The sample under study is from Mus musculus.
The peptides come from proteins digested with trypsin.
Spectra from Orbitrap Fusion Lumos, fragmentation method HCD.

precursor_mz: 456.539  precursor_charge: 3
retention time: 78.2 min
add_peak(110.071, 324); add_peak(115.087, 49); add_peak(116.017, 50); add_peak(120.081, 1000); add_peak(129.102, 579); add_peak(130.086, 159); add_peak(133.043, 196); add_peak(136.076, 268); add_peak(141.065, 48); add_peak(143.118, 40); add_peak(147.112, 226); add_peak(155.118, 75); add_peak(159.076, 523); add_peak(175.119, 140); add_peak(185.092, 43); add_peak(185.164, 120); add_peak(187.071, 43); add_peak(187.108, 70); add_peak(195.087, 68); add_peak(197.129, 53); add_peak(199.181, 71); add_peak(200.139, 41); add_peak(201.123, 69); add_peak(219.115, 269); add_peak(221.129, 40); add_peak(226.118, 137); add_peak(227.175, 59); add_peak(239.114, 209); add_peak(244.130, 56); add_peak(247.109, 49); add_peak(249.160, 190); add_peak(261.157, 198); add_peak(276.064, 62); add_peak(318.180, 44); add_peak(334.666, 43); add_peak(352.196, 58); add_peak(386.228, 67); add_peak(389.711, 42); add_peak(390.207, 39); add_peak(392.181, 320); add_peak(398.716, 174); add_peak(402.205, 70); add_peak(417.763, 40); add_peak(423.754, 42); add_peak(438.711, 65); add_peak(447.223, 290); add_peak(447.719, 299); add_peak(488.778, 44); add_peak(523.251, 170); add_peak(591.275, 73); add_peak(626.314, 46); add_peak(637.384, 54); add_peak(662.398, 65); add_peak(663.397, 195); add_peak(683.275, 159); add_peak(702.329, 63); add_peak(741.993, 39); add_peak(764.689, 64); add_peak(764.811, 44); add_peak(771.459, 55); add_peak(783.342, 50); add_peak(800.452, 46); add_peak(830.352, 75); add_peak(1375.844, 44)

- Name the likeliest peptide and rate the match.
  DATHLFC[+57.0215]DFNK
Estimated probability: 0.99

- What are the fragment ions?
  120.081 → immonium F
129.102 → y1-H2O
159.076 → a2
110.071 → immonium H
147.112 → y1
261.157 → y2
133.043 → immonium C(cam)
523.251 → y4
130.086 → y1-NH3
683.275 → y5
830.352 → y6
591.275 → y9(2+)
352.196 → int. THL
244.130 → y2-NH3
187.071 → b2

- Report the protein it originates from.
  DNA topoisomerase 2-binding protein 1 (Topbp1, Q6ZQF0), residues 1429 to 1439.

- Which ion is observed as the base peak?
  m/z 120.081: immonium F, the immonium ion of phenylalanine.